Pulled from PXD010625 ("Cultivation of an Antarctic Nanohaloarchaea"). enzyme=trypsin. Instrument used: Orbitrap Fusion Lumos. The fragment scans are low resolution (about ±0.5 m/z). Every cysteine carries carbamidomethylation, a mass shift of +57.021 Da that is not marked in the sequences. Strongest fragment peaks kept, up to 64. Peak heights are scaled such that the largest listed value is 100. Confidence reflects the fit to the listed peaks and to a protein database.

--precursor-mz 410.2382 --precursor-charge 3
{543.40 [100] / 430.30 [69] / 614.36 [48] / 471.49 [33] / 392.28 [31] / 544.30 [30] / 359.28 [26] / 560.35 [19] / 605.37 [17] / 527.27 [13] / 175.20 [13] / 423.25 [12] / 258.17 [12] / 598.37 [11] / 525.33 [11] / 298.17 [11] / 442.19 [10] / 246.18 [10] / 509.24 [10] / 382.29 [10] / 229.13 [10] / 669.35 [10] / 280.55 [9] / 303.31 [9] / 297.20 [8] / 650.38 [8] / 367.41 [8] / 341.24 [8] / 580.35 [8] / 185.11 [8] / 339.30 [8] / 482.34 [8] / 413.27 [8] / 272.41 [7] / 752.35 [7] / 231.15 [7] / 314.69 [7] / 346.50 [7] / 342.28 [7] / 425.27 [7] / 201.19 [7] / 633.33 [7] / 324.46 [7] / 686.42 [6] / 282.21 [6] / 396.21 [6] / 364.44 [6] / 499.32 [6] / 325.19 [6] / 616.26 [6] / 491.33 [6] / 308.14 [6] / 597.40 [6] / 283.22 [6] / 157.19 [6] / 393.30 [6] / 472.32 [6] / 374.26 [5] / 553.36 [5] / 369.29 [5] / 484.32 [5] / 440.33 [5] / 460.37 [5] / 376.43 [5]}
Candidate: TTLNNAALALAR
ID confidence: 0.99
Mods: none; Molecular formula: C52H93N17O17; Error: -0.6 ppm; Matched intensity: 42%; Observed mass: 1227.693 Da
Peak annotations: 175.20 [y1], 185.11 [b2-H2O], 229.13 [y2-NH3], 246.18 [y2], 298.17 [b3-H2O], 341.24 [y3-H2O], 359.28 [y3], 430.30 [y4 or b4], 527.27 [b5-NH3], 543.40 [y5], 614.36 [y6], 669.35 [b7-NH3], 686.42 [b7]